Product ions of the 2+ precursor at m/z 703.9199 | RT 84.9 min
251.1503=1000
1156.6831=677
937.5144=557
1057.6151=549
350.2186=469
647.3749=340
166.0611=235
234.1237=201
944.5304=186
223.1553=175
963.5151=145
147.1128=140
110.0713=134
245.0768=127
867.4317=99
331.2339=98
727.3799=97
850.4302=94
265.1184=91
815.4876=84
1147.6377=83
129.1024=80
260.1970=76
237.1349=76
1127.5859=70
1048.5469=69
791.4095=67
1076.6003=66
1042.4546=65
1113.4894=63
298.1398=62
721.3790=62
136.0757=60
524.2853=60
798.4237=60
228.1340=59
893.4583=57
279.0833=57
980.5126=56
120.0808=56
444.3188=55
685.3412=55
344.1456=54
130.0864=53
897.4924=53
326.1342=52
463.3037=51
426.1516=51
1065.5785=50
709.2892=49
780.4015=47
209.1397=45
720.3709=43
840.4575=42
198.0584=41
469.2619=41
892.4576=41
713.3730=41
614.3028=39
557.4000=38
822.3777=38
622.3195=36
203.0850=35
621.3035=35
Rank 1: LHVLEEELLALK
Probability correct: 0.99
Modified residues: none
Elemental formula: C65H111N15O19
Calculated mass: 1405.8181 Da
Error: +5.1 ppm
Protein match: 3-hydroxyisobutyryl-CoA hydrolase, mitochondrial (Hibch, Q5XIE6)
Position in protein: 221-232
Peak labels: 147.1128 y1, 260.1970 y2, 331.2339 y3, 444.3188 y4, 557.4000 y5, 815.4876 y7, 944.5304 y8, 1057.6151 y9, 1156.6831 y10, 647.3749 y11(2+), 251.1503 b2, 350.2186 b3, 463.3037 b4, 850.4302 b7, 963.5151 b8, 1076.6003 b9, 1147.6377 b10, 129.1024 y1-H2O, 130.0864 y1-NH3, 223.1553 a2, 209.1397 internal-HV-CO, 237.1349 internal-HV, 110.0713 imm H
Further peaks fit a co-eluting peptide: EDVQPLSQAFFK, charge 2, m/z 704.86; its peaks: 245.0768 b2, 344.1456 b3, 727.3799 y6, 840.4575 y7, 937.5144 y8, 1065.5785 y9

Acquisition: The biological source of the sample is Rattus norvegicus. Sample conditions: strain: BXH6 recombinant inbred; material: liver; genotype: Tuft1 nonsense mutant. The digesting enzyme was trypsin. Which instrument and fragmentation? Orbitrap Exploris 480 and HCD.